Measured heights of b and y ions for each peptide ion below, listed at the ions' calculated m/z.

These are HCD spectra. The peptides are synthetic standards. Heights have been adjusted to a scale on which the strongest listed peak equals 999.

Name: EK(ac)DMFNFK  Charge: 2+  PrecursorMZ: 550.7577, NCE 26
147.11	110	y1
294.18	210	y2
300.16	90	b2
408.22	290	y3
415.18	30	b3
486.24	100	y7(2+)
546.22	10	b4
555.29	470	y4
686.33	290	y5
801.36	999	y6
971.47	20	y7

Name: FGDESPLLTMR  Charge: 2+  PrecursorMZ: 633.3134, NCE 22
175.12	100	y1
205.10	120	b2
306.16	90	y2
320.12	270	b3
365.72	50	y6(2+)
407.21	290	y3
409.23	20	y7(2+)
449.17	250	b4
520.29	80	y4
536.20	300	b5
559.78	20	y10(2+)
730.43	999	y6
817.46	539	y7
859.42	120	b8
946.50	160	y8
960.47	20	b9
1061.53	180	y9
1118.55	170	y10

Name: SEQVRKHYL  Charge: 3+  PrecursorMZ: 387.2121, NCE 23
132.10	42	y1
217.08	166	b2
295.17	111	y2
345.14	14	b3
358.71	28	y5(2+)
408.25	125	y6(2+)
432.22	55	y3
433.24	69	b7(2+)
472.28	999	y7(2+)
514.77	125	b8(2+)
536.80	652	y8(2+)
728.40	28	b6

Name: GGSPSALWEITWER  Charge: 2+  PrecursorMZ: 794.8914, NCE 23
175.12	70	y1
202.08	30	b3
304.16	60	y2
386.17	20	b5
457.20	120	b6
490.24	120	y3
570.29	220	b7
591.29	200	y4
694.35	999	y11(2+)
704.37	120	y5
737.87	100	y12(2+)
756.37	100	b8
833.42	250	y6
885.41	40	b9
998.49	80	b10
1019.49	599	y7
1099.54	30	b11
1132.58	260	y8
1203.62	80	y9
1285.62	10	b12
1290.65	70	y10
1387.70	50	y11

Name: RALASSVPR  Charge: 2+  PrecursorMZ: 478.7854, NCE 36
175.12	619	y1
228.15	63	b2
272.17	476	y2
341.23	48	b3
371.24	79	y3
412.27	48	b4
458.27	143	y4
499.30	95	b5
545.30	301	y5
586.33	872	b6
616.34	491	y6
685.40	872	b7
729.43	602	y7
782.45	143	b8
800.46	999	y8

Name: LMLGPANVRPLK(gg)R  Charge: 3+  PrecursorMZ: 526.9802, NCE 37
175.12	160	y1
245.13	120	b2
441.79	20	y6(2+)
498.81	20	y7(2+)
534.33	30	y8(2+)
582.85	200	y9(2+)
611.36	599	y10(2+)
627.39	120	y4
667.90	999	y11(2+)
733.42	250	y12(2+)

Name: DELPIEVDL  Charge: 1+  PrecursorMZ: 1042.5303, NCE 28
132.10	10	y1
245.08	210	b2
247.13	70	y2
346.20	10	y3
358.16	220	b3
455.21	330	b4
475.24	80	y4
568.30	130	b5
685.38	999	y6
697.34	330	b6
796.41	250	b7
798.46	120	y7
911.44	70	b8

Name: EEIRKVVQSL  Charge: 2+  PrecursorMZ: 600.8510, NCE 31
132.10	280	y1
219.13	549	y2
259.09	270	b2
347.19	260	y3
378.22	120	b6(2+)
471.81	390	y8(2+)
491.79	270	b8(2+)
528.28	140	b4
535.30	350	b9(2+)
536.33	70	y9(2+)
656.37	240	b5
755.44	699	b6
829.53	120	y7
854.51	999	b7
942.61	80	y8
982.57	519	b8

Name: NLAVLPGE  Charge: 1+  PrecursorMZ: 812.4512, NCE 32
228.13	509	b2
299.17	999	b3
302.13	559	y3
398.24	739	b4
415.22	260	y4
511.32	100	b5

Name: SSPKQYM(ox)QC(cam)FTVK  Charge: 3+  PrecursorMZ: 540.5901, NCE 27
147.11	70	y1
175.07	190	b2
246.18	10	y2
347.23	20	y3
465.21	30	y7(2+)
494.30	30	y4
546.75	10	y8(2+)
654.33	40	y5
674.82	70	y10(2+)
691.34	110	b6
723.35	999	y11(2+)
766.87	30	y12(2+)
782.39	70	y6
1092.49	10	y8
1220.54	10	y9

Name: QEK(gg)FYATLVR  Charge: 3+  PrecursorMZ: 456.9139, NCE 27
175.12	100	y1
194.14	10	y3(2+)
244.66	60	y4(2+)
258.11	40	b2
274.19	230	y2
280.18	20	y5(2+)
361.71	20	y6(2+)
387.27	390	y3
405.69	20	b5(2+)
441.21	10	b6(2+)
488.32	999	y4
500.25	30	b3
556.32	30	y8(2+)
559.36	779	y5
647.31	40	b4
722.42	150	y6
810.38	20	b5
869.49	20	y7
881.42	20	b6

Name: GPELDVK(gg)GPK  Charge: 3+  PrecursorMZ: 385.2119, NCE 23
147.11	37	y1
155.08	370	b2
244.17	222	y2
272.17	74	y4(2+)
284.12	296	b3
301.19	999	y3
321.70	130	y5(2+)
379.21	222	y6(2+)
397.21	92	b4
427.22	37	b7(2+)
435.76	222	y7(2+)
500.28	167	y8(2+)
512.24	425	b5
543.32	407	y4
548.80	388	y9(2+)
611.30	148	b6
642.39	111	y5
757.42	185	y6

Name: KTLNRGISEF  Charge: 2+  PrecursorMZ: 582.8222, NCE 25
166.09	182	y1
382.16	91	y3
392.25	91	b7(2+)
500.28	999	b9(2+)
783.48	272	b7
822.41	182	y7
935.49	454	y8
1036.54	999	y9